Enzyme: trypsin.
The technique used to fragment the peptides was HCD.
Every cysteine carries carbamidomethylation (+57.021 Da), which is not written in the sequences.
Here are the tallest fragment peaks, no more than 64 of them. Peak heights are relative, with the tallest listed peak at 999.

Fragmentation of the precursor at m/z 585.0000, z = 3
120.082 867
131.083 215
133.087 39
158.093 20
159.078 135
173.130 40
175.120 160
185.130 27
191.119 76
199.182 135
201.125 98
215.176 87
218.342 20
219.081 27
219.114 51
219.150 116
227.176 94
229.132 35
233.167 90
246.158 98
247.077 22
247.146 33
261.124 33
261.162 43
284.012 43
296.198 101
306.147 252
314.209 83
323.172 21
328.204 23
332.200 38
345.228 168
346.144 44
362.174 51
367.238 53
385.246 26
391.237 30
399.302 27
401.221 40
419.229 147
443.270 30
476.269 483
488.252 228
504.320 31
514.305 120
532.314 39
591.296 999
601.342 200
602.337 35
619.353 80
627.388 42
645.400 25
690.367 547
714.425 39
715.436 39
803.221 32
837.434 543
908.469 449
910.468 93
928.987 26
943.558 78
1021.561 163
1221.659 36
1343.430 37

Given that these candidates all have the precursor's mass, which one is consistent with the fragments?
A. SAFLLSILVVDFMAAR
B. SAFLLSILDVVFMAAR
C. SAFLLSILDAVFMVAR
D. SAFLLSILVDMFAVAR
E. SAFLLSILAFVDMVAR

E

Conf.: high
Annotated peaks:
y1 +R	175.120
y2 +A	246.158
y3 +V	345.228
y4 +M	476.269
y5 +D	591.296
y6 +V	690.367
y7 +F	837.434
y8 +A	908.469
y9 +L	1021.561
y11 +SI	1221.659
b2 +SA	159.078
b3 +F	306.147
b4 +L	419.229
b5 +L	532.314
b6 +S	619.353
y1-NH3	158.093
y2-NH3	229.132
y3-NH3	328.204
y11-H2O^2	602.337
b4-H2O	401.221
b5-H2O	514.305
b6-H2O	601.342
b7-H2O	714.425
a2	131.083
a4	391.237
a5	504.320
int(LS-CO)	173.130
int(LA)	185.130
int(AF-CO)	191.119
int(LL-CO)	199.182
int(LS)	201.125
int(DM-CO)	219.081
int(AF)	219.114
int(FV-CO)	219.150
int(LL)	227.176
int(FL-CO)	233.167
int(DM)	247.077
int(FV)	247.146
int(FL)	261.162
int(LLS-H2O)	296.198
int(LLS)	314.209
int(AFL)	332.200
int(VDM)	346.144
int(FVD)	362.174
int(SILA)	385.246
immonium F	120.082